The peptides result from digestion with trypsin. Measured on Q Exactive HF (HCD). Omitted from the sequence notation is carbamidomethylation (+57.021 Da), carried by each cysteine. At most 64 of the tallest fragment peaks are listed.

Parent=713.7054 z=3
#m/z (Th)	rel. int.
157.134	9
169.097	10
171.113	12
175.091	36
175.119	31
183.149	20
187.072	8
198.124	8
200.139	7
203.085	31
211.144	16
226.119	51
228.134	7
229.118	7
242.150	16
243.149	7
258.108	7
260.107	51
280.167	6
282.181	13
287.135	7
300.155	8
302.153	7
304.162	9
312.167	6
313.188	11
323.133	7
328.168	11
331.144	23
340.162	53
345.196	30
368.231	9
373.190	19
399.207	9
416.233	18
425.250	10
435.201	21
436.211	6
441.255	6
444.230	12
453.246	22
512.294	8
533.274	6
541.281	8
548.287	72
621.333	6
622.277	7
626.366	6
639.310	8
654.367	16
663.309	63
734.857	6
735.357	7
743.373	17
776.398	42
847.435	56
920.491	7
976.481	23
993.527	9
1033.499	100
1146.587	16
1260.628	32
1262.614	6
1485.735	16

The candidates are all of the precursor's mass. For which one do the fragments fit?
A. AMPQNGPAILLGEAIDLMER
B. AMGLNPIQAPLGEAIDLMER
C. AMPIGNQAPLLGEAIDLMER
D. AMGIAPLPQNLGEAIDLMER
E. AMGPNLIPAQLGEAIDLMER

Final answer: D, AMGIAPLPQNLGEAIDLMER.

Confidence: confident, 99%
Peak identities: 169.097: int. AP | 171.113: int. GI | 175.091: a2 | 175.119: y1 | 183.149: int. PL-CO | 187.072: int. GE | 198.124: int. PQ-CO | 200.139: int. NL-CO | 203.085: b2 | 211.144: int. PL | 226.119: int. PQ | 228.134: int. NL | 229.118: int. ID | 242.150: int. GIA | 258.108: int. GEA | 260.107: b3 | 282.181: int. IAP | 287.135: y2-NH3 | 300.155: int. LGE | 302.153: int. MGI | 304.162: y2 | 340.162: int. PQN | 345.196: a4 | 373.190: b4 | 416.233: a5 | 435.201: y3 | 444.230: b5 | 453.246: int. LPQN | 541.281: b6 | 548.287: y4 | 626.366: a7 | 639.310: int. PQNLGE | 654.367: b7 | 663.309: y5 | 734.857: y13-NH3++ | 735.357: y13-NH3++ iso1 | 743.373: y13++ | 776.398: y6 | 847.435: y7 | 976.481: y8 | 993.527: b10 | 1033.499: y9 | 1146.587: y10 | 1260.628: y11 | 1485.735: y13